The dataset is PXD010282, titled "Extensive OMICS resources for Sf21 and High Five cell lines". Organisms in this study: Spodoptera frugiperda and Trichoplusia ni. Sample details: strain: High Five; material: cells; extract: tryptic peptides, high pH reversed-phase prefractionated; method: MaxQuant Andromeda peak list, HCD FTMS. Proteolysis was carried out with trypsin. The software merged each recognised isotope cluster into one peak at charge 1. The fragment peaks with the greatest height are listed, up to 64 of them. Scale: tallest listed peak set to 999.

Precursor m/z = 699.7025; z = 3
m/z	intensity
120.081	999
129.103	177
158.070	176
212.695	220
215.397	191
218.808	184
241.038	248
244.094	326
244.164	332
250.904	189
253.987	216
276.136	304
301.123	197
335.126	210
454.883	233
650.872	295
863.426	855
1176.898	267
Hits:
1) FQSVIITSGTLSPLDMYPK: 60%
Marked peaks: y2 244.16 | y7 863.43 | b2 276.14 | y1-H2O 129.10 | imm. F 120.08